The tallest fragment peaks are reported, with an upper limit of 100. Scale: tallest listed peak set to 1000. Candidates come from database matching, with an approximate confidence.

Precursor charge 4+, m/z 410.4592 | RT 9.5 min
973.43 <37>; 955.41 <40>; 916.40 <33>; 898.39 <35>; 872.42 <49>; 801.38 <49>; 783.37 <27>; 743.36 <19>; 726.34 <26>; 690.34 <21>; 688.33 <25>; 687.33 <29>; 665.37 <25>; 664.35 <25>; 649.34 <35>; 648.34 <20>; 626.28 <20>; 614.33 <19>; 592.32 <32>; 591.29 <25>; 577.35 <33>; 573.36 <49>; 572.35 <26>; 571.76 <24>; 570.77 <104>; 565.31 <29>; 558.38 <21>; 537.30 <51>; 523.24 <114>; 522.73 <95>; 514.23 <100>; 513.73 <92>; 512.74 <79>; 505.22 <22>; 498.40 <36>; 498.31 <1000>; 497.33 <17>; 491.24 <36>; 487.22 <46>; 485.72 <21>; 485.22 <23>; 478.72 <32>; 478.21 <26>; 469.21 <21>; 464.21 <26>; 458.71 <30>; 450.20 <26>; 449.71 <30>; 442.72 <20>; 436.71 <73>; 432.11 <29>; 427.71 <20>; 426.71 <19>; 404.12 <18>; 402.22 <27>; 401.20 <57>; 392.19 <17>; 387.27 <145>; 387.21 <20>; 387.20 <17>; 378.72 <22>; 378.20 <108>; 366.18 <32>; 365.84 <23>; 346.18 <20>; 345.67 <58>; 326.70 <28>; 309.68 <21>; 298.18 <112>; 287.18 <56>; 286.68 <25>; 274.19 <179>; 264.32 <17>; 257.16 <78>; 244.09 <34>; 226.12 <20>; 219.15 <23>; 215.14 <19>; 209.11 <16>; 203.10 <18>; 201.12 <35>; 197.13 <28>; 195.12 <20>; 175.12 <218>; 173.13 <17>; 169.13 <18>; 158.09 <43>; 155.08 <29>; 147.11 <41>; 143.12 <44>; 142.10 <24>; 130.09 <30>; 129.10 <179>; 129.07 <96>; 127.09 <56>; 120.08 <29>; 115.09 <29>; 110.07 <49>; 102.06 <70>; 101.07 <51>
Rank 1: AGDNKKEEDGPQ[Ammonia-loss]IVR
Confidence: 70%
Alternatives: n/a
Neutral mass: 1637.808 Da
Marked peaks:
a2 101.07
imm E 102.06
GP-CO internal 127.09
b2 129.07
GP internal 155.08
y1-NH3 158.09
y1 175.12
b3 244.09
y2-NH3 257.16
y2 274.19
y5++ 298.18
y6++ 326.70
y3 387.27
b8-H2O++ 427.71
b8++ 436.71
b5-NH3 469.21
b9-H2O++ 485.22
b9-NH3++ 485.72
y4 498.31
b10-H2O++ 513.73
b10-NH3++ 514.23
b10++ 522.73
b10++ iso1 523.24
b6 614.33
b7-NH3 726.34
b8 872.42

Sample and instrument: Organism: Desulfofundulus sp. TPOSR. Experimental condition: strain: TPOSR (DSM 110707); genome: GCF_011393055.1; material: cells; treatment: lactate (20 mM) as electron donor; time: mid-exponential phase. Cleavage enzyme: trypsin. Instrument and fragmentation method: Orbitrap Exploris 480, HCD.